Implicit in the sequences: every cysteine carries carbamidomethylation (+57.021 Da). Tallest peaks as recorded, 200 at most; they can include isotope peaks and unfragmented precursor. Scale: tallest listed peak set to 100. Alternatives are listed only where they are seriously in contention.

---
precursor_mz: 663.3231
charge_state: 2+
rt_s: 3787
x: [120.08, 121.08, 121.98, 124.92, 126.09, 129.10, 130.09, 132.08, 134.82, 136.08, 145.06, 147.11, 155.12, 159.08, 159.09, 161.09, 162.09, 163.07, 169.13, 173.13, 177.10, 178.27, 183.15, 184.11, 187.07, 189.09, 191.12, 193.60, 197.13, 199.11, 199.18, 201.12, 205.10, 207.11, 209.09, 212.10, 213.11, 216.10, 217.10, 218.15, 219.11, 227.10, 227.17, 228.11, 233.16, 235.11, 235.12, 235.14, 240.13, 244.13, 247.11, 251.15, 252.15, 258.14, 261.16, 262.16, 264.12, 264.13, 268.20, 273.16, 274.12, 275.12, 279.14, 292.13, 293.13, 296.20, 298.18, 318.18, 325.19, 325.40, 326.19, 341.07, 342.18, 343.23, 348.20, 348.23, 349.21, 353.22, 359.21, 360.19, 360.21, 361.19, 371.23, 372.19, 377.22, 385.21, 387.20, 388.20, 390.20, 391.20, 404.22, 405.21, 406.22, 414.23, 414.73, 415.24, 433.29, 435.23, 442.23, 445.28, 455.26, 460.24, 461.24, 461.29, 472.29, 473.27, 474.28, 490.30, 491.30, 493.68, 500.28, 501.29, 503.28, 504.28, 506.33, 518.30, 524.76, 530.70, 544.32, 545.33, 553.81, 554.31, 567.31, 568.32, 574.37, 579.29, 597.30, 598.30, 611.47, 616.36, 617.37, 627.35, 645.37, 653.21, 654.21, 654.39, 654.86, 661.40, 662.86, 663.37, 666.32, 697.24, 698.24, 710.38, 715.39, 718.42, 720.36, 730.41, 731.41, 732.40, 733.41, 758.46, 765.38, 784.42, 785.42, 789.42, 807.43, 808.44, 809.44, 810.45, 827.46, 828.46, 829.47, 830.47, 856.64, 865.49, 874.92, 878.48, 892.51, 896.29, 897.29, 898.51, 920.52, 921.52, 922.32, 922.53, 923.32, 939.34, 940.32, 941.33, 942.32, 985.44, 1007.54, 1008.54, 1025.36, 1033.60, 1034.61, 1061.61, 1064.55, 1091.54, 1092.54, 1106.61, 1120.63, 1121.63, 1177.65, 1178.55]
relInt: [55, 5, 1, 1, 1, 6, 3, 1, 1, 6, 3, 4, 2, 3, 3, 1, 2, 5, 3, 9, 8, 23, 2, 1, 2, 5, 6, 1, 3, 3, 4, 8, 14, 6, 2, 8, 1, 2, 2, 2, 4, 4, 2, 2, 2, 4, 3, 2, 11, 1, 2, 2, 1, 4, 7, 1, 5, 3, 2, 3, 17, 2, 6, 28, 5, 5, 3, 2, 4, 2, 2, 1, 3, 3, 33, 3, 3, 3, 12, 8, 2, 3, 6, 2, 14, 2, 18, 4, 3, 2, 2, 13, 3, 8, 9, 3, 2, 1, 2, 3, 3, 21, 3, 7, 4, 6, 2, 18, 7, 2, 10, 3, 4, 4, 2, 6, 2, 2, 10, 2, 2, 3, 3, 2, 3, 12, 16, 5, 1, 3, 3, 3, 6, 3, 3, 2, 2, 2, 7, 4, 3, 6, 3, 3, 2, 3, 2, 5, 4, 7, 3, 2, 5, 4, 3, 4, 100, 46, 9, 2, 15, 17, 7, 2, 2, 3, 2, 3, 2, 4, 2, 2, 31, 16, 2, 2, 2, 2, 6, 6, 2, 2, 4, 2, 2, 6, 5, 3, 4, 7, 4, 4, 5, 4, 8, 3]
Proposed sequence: FSSGYYDFLVK
ID confidence: 0.90
Source protein: Dolichyl-diphosphooligosaccharide--protein glycosyltransferase subunit 2 (RPN2, A0A096NLX5)
Protein positions: 341-351
Neutral mass: 1324.632 Da
Ion assignments: 147.11 y1, 506.33 y4, 784.42 y6, 1091.54 y9, 235.11 b2, 129.10 y1-H2O, 130.09 y1-NH3, 217.10 b2-H2O, 207.11 a2, 120.08 immonium F, 136.08 immonium Y, 121.08 immonium F M+1, 785.42 y6 M+1, 1092.54 y9 M+1

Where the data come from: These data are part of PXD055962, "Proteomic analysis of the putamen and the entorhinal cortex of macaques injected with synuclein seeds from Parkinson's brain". Baboons were injected in the striatum with small or large alpha-synuclein proteopathic seeds purified from Parkinson's disease brains to study prion-like spreading in primates. Proteomics of the putamen (local) and entorhinal cortex (distant) was performed to assess temporal and spatial responses to seed injection. The sample: organism: Papio (baboon). Proteolysis was carried out with trypsin. Data were collected with HCD fragmentation on Orbitrap Fusion Lumos.